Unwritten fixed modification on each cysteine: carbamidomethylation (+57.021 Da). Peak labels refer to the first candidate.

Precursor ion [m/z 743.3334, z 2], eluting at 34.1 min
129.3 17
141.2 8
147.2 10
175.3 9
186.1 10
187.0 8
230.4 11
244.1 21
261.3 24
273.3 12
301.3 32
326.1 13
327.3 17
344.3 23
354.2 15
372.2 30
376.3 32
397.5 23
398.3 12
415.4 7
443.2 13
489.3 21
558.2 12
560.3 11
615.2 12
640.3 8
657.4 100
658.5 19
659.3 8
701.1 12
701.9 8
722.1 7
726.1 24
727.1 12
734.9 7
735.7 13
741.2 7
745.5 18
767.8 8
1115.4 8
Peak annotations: y3 or b3 301.3; b4 372.2; a4 344.3; y7 745.5; y1-H2O 129.3; b4-H2O 354.2; y11^2 558.2; a3 273.3; b2 230.4; y2-H2O 186.1; y1 147.2; b8 741.2
Possible identities: {"NDAASQPGNQSDPGK": "very likely, 90%"}
Precursor mass error: +2.1 ppm | Share of listed intensity explained: 30% | Cleavages seen: 4 of 14 | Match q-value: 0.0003 | Source protein: Myocardin (Myocd, Q8VIM5) | Protein positions: 204-218 | Observed mass: 1484.652 Da | Stretches of unproven order: N1-D2, S5-G8, N9-G14

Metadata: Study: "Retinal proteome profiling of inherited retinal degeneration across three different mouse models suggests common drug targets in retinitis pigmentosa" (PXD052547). The sample originates from Mus musculus. Enzyme used for proteolysis: trypsin. Acquired on Orbitrap Fusion Lumos with HCD. Low-resolution MS/MS; allow 0.5 m/z on fragment masses.